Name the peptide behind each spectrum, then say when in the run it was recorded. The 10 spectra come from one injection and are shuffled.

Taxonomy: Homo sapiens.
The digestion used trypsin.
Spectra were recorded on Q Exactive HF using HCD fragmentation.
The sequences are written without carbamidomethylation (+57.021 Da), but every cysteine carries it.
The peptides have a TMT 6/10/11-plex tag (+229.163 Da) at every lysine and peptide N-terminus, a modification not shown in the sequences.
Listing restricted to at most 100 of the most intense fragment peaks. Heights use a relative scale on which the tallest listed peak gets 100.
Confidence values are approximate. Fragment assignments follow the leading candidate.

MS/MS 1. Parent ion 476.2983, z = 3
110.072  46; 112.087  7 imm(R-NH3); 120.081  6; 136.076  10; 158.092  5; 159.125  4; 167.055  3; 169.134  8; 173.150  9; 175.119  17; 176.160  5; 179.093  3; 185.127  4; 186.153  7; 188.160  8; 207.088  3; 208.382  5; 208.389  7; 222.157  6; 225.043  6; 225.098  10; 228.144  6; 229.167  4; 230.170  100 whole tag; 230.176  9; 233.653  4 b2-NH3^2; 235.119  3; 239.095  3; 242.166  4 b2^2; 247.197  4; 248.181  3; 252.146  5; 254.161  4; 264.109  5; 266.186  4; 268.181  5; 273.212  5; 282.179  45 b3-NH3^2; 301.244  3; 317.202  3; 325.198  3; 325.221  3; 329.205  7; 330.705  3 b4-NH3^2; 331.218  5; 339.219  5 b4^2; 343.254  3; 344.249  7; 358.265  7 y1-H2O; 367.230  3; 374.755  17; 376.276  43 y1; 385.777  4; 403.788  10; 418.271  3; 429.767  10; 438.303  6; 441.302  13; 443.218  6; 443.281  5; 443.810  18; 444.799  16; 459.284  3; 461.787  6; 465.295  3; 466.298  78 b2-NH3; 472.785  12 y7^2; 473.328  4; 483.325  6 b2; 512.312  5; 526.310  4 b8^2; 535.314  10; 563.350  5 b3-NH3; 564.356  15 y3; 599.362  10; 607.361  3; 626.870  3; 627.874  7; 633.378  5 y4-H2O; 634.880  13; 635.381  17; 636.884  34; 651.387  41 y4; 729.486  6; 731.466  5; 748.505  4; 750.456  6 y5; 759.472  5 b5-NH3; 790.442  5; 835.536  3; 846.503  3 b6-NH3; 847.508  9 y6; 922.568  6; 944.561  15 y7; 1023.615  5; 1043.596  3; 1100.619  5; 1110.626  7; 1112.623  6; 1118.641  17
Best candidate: PRPPVSSTK
Match confidence: near certain
tR = 21.6 min

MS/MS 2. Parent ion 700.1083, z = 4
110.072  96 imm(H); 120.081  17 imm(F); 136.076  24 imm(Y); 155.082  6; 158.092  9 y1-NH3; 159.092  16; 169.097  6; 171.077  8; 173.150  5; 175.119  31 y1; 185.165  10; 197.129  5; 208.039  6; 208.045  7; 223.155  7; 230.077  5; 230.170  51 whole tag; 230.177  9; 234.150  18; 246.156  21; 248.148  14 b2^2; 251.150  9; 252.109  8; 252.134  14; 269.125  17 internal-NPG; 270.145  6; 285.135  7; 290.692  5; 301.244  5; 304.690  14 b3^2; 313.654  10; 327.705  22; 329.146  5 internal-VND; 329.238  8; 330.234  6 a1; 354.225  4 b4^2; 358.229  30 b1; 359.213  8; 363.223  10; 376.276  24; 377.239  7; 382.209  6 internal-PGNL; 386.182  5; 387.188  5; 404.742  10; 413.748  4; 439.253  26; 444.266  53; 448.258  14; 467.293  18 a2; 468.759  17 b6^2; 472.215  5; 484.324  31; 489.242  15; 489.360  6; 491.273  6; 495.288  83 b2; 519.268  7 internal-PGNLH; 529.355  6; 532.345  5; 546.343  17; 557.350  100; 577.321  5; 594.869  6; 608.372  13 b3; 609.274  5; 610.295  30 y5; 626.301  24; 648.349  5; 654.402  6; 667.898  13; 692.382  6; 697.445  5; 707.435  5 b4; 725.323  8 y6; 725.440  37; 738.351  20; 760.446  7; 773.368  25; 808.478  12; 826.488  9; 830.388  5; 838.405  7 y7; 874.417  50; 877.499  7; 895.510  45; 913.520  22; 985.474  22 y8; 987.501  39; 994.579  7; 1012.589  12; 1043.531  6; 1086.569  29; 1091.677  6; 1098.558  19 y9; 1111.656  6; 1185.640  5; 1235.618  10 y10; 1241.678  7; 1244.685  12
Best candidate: QHIVNDMNPGNLHLFIN[+0.9840]AYNSR
Match confidence: near certain
tR = 96.9 min

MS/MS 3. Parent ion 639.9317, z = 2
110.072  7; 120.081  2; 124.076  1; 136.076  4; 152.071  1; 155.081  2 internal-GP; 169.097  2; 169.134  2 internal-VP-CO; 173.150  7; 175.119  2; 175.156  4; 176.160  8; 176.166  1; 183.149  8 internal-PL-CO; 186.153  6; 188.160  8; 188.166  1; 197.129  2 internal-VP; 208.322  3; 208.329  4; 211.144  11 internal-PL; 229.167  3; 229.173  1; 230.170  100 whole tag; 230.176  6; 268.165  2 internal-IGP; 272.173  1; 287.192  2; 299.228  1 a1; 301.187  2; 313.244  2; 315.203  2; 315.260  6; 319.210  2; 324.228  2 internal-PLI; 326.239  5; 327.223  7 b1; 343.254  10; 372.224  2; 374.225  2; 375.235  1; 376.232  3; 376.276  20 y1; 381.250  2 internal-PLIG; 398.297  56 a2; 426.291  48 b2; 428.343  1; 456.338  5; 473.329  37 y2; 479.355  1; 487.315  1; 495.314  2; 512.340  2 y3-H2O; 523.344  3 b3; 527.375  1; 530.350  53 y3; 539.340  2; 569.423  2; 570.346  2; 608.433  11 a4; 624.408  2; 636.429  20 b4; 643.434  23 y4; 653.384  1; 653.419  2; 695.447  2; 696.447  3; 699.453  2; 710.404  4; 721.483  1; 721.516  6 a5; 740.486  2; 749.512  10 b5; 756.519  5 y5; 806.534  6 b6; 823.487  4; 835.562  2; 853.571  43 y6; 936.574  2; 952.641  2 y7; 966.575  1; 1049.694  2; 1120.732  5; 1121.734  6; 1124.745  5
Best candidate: PVPLIGPK
Match confidence: near certain
tR = 81.4 min

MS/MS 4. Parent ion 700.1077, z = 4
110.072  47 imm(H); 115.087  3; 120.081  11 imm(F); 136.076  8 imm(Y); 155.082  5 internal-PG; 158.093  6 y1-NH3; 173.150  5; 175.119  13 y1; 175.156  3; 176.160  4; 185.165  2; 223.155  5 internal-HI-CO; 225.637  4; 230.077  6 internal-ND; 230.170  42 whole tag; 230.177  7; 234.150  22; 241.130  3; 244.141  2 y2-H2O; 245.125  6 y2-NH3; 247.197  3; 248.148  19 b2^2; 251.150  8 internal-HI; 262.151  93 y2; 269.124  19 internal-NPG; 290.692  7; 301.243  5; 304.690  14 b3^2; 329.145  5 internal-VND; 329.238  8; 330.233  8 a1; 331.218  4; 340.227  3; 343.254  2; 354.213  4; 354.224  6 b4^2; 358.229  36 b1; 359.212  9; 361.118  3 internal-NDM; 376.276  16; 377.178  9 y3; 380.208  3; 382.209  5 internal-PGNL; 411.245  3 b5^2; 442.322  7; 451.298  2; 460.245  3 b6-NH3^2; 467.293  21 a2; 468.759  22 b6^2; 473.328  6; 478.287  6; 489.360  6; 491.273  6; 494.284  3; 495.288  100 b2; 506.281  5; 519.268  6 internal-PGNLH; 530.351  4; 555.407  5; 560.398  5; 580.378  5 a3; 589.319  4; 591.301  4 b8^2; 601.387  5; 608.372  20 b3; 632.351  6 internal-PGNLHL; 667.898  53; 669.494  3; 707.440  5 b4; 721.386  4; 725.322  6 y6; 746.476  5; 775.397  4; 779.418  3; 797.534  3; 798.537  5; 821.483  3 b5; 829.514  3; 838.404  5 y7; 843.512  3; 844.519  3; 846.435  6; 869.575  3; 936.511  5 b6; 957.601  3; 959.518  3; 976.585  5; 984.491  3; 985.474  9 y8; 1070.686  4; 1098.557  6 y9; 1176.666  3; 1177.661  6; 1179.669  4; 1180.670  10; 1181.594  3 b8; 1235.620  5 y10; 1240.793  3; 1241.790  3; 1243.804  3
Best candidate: QHIVNDMNPGNLHLFINAYN[+0.9840]SR
Match confidence: near certain
tR = 94.2 min

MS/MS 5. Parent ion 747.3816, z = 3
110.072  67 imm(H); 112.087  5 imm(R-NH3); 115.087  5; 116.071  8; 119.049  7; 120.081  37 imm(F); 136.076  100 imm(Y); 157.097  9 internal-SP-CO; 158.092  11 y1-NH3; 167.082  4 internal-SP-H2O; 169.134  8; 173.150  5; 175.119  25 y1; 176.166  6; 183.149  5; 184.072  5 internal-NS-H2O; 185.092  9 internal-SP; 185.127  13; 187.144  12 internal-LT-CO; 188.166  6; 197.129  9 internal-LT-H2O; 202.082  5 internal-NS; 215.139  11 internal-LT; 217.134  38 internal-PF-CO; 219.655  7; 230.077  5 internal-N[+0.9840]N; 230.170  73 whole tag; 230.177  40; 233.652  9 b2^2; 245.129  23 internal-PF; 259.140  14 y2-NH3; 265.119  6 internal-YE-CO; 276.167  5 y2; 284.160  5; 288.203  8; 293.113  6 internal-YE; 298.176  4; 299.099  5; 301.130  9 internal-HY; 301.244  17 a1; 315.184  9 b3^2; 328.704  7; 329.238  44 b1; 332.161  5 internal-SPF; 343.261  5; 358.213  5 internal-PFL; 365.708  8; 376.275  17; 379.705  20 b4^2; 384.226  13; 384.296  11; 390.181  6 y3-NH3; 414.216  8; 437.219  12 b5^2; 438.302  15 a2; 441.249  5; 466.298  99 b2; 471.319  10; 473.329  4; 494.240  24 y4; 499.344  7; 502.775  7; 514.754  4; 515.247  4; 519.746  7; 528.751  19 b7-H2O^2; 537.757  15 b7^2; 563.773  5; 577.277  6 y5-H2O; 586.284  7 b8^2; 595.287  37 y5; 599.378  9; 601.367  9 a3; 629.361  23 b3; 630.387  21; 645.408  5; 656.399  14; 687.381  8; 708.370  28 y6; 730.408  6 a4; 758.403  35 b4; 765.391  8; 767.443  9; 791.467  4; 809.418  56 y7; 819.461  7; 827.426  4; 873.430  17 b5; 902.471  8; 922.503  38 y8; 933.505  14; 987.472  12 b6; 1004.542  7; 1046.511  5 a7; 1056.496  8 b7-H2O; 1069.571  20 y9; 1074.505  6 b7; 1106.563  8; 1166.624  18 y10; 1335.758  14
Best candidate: VHYEN[+0.9840]NSPFLTITSMTR
Match confidence: near certain
tR = 96.8 min

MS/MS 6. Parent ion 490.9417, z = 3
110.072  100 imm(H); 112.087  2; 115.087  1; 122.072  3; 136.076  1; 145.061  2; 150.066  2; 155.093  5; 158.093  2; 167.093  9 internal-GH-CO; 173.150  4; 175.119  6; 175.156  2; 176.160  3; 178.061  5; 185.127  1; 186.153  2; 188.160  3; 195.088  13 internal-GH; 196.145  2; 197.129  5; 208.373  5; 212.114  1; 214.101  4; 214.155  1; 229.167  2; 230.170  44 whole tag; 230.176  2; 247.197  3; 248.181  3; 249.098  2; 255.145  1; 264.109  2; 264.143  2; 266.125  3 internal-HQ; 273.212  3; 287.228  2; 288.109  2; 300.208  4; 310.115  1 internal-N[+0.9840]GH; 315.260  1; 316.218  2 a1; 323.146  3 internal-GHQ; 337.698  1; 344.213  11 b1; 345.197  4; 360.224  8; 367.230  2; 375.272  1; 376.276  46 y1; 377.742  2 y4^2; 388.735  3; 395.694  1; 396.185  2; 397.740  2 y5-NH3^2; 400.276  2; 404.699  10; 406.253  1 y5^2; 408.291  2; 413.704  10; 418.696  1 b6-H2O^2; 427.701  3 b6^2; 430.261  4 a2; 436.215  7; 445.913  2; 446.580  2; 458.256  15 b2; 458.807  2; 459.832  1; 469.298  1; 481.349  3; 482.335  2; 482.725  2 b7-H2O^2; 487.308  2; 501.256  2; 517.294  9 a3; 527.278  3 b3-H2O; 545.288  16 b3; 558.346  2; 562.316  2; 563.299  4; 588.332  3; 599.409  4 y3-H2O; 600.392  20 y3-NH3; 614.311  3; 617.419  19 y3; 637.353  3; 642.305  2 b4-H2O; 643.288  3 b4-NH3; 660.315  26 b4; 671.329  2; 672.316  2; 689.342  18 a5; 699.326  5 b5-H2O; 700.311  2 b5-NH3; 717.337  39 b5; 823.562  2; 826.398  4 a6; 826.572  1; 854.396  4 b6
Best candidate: NNSN[+0.9840]GHQLK
Match confidence: near certain
tR = 13.6 min

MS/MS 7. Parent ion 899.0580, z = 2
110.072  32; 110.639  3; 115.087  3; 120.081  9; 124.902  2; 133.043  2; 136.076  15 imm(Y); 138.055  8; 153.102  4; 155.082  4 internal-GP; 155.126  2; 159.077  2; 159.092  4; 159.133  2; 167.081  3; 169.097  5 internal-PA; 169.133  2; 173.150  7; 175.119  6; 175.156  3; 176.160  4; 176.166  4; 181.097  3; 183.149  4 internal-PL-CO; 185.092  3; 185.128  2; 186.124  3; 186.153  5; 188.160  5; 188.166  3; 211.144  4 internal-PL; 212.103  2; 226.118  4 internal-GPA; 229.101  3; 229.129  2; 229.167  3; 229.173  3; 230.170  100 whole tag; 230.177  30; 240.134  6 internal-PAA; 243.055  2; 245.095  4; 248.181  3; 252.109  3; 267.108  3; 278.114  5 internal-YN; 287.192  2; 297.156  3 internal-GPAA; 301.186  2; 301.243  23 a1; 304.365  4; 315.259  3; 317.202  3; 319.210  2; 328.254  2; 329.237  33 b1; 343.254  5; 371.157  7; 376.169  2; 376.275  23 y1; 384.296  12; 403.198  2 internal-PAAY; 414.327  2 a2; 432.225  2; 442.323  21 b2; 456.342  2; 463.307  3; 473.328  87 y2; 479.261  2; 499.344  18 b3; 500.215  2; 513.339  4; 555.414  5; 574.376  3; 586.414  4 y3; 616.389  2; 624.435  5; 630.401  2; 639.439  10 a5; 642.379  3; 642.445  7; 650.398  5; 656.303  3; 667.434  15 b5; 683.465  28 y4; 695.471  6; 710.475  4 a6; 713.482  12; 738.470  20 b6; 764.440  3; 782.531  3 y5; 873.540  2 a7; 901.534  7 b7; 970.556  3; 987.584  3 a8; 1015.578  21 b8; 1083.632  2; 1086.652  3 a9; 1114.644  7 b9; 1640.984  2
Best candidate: VLGPAAYNVPLPK
Match confidence: near certain
tR = 105.5 min

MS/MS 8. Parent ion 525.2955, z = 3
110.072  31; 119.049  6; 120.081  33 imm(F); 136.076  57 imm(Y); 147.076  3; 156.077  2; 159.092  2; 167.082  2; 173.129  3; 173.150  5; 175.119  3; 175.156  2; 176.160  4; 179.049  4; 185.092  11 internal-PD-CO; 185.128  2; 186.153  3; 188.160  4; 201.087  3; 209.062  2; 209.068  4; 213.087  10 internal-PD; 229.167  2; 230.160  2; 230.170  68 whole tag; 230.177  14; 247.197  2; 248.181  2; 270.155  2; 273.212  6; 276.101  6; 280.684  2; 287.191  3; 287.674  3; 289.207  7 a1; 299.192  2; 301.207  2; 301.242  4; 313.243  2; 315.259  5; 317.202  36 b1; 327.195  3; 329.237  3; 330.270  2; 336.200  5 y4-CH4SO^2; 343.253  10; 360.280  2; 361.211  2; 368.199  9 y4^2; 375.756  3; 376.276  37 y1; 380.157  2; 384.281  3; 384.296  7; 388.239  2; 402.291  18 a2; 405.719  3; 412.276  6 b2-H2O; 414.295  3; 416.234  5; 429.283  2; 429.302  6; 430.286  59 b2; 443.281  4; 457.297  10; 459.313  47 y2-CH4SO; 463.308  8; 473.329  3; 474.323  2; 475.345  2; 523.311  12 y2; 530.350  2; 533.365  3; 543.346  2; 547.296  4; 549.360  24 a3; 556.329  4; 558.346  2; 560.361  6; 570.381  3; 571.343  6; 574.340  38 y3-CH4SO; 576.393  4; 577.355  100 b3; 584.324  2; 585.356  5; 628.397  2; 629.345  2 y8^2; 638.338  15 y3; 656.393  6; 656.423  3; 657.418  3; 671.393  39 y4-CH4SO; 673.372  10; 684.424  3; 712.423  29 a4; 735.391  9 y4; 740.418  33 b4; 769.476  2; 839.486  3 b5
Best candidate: SIFYVPDM[+15.9949]K
Match confidence: near certain
tR = 86.9 min

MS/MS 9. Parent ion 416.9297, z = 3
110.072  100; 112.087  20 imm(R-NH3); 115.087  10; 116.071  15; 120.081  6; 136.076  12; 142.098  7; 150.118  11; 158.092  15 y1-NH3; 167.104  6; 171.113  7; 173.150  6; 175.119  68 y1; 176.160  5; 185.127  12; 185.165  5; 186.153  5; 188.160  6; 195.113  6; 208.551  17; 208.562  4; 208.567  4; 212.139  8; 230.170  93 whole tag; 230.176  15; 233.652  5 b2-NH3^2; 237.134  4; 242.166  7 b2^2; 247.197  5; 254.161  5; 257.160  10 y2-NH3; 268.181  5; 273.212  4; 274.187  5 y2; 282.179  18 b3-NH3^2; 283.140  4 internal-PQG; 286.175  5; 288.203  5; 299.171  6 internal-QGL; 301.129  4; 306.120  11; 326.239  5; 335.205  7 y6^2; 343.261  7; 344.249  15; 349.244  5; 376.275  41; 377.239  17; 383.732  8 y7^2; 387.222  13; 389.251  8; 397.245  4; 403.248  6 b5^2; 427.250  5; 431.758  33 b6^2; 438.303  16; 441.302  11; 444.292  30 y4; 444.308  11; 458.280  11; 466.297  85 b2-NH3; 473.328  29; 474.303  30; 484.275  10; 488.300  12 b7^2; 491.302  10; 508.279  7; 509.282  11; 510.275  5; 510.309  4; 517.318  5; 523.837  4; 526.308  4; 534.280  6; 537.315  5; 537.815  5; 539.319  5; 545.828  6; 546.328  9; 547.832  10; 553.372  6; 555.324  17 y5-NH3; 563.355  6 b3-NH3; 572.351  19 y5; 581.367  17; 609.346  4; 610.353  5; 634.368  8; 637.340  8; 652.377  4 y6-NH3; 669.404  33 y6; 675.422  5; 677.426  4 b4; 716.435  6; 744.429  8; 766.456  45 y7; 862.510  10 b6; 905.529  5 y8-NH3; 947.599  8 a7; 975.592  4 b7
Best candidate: PRPPQGLVR
Match confidence: near certain
tR = 26.6 min

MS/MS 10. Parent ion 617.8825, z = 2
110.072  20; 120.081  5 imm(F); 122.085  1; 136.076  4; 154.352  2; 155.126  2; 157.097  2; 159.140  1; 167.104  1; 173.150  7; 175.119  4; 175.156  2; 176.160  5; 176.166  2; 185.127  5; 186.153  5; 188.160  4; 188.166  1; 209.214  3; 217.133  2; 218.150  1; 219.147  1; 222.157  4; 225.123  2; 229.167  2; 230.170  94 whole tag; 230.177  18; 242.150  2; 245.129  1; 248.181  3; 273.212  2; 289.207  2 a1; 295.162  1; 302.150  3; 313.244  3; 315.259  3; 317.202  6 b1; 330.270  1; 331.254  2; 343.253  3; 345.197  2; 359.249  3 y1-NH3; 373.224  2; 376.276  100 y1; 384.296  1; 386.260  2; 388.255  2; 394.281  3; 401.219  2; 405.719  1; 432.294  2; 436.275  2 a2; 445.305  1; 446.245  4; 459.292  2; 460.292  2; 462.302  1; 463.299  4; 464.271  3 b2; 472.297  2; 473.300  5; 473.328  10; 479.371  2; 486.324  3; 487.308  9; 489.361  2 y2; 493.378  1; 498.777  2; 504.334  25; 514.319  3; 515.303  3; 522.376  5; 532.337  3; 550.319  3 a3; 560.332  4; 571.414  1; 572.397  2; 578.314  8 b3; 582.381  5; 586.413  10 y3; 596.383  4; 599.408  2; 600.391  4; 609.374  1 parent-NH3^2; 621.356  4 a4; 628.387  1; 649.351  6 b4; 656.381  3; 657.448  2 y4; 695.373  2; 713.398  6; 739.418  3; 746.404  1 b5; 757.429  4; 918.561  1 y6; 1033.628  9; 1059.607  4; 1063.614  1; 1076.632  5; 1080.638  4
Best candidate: SFNAPLK
Match confidence: near certain
tR = 57.2 min